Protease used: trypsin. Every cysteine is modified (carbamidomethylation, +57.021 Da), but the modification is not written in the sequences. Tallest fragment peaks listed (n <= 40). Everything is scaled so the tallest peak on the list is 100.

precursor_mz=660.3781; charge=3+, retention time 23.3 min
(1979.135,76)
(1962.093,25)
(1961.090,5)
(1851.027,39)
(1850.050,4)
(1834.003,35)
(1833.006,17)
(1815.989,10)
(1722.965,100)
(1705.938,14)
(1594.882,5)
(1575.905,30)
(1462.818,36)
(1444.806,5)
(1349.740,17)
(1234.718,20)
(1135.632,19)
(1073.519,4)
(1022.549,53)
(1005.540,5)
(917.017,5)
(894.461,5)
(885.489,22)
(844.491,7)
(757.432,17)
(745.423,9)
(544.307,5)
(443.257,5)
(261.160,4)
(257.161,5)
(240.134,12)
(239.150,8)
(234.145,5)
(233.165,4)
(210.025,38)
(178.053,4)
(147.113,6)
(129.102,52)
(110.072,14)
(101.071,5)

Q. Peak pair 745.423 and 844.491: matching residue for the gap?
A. The step is 99.068; valine (V) has residue mass 99.068 and matches it.

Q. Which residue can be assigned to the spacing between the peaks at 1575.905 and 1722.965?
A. That is a gap of 147.060, so it matches phenylalanine (F) (residue mass 147.068).

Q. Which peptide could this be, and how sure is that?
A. KQFIIDVIHQGRPNVSK [0.99]

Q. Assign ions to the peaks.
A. 147.11 (y1), 234.15 (y2), 544.31 (y5), 757.43 (y7), 885.49 (y8), 1022.55 (y9), 1135.63 (y10), 1349.74 (y12), 1462.82 (y13), 1575.91 (y14), 1722.97 (y15), 1851.03 (y16), 257.16 (b2), 745.42 (b6), 844.49 (b7), 1833.01 (b16), 917.02 (b16²⁺), 129.10 (y1-H2O), 1444.81 (y13-H2O), 1705.94 (y15-NH3), 1834.00 (y16-NH3), 239.15 (b2-H2O), 240.13 (b2-NH3), 1815.99 (b16-NH3), 233.17 (int. FI-CO), 261.16 (int. FI), 101.07 (imm. Q), 110.07 (imm. H)

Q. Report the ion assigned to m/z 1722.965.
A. The peak at m/z 1722.965 comes from y15, that is, the last 15 residues (FIIDVIHQGRPNVSK), charge 1+.

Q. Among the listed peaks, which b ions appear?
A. b2, b6, b7 and b16.

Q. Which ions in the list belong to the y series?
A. y1, y2, y5, y7, y8, y9, y10, y12, y13, y14, y15 and y16.